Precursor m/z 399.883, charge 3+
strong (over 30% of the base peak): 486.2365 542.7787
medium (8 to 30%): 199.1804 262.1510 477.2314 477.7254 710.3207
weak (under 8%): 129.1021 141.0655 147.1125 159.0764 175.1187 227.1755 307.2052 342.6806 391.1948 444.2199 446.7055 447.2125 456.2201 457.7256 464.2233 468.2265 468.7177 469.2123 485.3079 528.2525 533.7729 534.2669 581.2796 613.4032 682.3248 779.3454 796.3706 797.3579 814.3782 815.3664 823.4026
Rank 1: IIGTERHESR, secure
Chemical formula: C49H84N18O17
Calculated mass: 1196.6262 Da
Matched intensity: 84%
Bond coverage: 8 of 9
Order taken from the database: T4-E5
Fragment matches: [(141.0655, "internal GT-H2O"), (159.0764, "internal GT"), (175.1187, "y1"), (199.1804, "a2"), (227.1755, "b2"), (262.1510, "y2"), (342.6806, "y5 2+"), (391.1948, "y3"), (444.2199, "internal GTER"), (457.7256, "y7 2+"), (477.2314, "y8-H2O 2+"), (477.7254, "y8-NH3 2+"), (486.2365, "y8 2+"), (528.2525, "y4"), (533.7729, "y9-H2O 2+"), (534.2669, "y9-NH3 2+"), (542.7787, "y9 2+"), (796.3706, "y6-NH3")]

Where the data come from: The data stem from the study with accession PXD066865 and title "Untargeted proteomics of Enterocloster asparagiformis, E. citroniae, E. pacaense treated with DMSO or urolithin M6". Sample details: material: cell lysate; treatment: vehicle (DMSO); time: 4 h. Digestion enzyme: trypsin. Tandem mass spectra were obtained on Orbitrap Fusion.